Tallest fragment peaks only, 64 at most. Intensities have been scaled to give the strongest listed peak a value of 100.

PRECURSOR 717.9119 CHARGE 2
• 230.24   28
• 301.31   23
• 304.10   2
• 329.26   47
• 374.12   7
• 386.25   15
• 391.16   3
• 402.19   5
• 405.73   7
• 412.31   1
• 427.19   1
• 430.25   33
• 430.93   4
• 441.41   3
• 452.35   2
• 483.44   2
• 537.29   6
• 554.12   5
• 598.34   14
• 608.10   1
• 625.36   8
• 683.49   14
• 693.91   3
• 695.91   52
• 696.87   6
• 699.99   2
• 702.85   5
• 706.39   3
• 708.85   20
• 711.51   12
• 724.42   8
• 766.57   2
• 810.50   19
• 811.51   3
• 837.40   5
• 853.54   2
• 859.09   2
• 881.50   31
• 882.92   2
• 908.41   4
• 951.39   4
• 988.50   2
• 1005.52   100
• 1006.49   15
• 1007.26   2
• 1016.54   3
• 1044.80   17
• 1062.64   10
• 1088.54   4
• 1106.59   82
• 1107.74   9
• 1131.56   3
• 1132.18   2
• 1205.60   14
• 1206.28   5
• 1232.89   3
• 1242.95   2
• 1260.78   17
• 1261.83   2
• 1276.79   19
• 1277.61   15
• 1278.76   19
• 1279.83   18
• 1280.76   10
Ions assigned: 391.16 [y3], 625.36 [y5], 724.42 [y6], 837.40 [y7], 908.41 [y8], 1005.52 [y9], 1106.59 [y10], 329.26 [b1], 430.25 [b2], 598.34 [b4], 711.51 [b5], 810.50 [b6], 881.50 [b7], 1131.56 [b9], 1260.78 [b10], 374.12 [y3-NH3], 537.29 [y4-NH3], 706.39 [y6-H2O], 988.50 [y9-NH3], 1088.54 [y10-H2O], 412.31 [b2-H2O], 301.31 [a1], 402.19 [a2], 683.49 [a5], 1016.54 [a8], 708.85 [precursor-H2O^2], 811.51 [b6 13C], 1006.49 [y9 13C], 1107.74 [y10 13C], 1261.83 [b10 13C]
Peptide: (tmt)-VTPAIVAYSER
Probability: 99%
Elemental formula: C62[13C]4H108N15[15N]O19
Monoisotopic mass: 1433.8081 Da
Precursor mass error: +0.8 ppm
Backbone bonds with an ion: 10 of 10
Measured neutral mass: 1433.809 Da

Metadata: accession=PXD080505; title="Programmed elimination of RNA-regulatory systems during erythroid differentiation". Species in the dataset: Homo sapiens and Mus musculus. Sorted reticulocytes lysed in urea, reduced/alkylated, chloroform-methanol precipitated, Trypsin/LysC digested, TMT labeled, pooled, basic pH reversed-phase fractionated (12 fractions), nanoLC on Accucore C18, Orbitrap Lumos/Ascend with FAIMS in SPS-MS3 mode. Proteolytic enzyme: trypsin. The peptide ions were fragmented by CID. Fragment tolerance: 0.5 m/z.